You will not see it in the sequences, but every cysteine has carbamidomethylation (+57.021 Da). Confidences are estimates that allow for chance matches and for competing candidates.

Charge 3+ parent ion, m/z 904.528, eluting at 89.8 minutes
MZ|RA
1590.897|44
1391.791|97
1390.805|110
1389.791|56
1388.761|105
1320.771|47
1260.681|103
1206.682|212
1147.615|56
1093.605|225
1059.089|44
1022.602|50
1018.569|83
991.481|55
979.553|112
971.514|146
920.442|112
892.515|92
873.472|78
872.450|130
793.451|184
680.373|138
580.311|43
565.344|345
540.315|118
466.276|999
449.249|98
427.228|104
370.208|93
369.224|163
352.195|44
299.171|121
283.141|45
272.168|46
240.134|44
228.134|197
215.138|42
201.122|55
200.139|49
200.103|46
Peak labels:
* 272.168 = y2
* 369.224 = y3
* 466.276 = y4
* 565.344 = y5
* 680.373 = y6
* 793.451 = y7
* 892.515 = y8
* 979.553 = y9
* 1093.605 = y10
* 1206.682 = y11
* 1390.805 = y13
* 352.195 = y3-NH3
* 449.249 = y4-NH3
* 201.122 = a2
* 200.103 = internal AAG
* 200.139 = internal LN-CO
* 228.134 = internal LN
* 299.171 = internal AAGV
Top hit: DIAAGVGIGIGVVAGAALLNSVLDVPPPR - 90%
Elemental formula: C122H207N33O36 | Explained intensity: 66% | Protein match: OmpA/MotB domain-containing protein (HYPDE_37448, N0BFD4)

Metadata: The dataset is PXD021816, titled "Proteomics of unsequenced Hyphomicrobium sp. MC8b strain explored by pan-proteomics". organism=Hyphomicrobium sp. MC8b. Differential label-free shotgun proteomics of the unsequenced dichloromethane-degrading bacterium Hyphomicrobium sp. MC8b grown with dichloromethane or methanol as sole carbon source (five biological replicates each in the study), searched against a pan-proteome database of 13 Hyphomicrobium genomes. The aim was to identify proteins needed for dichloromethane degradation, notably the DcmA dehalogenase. Recorded for this sample: strain: MC8b; material: cells; medium: mineral minimal medium; time: exponential phase; genome: PRJEB40967. Cleavage enzyme: trypsin. Note that the instrument was Q Exactive HF.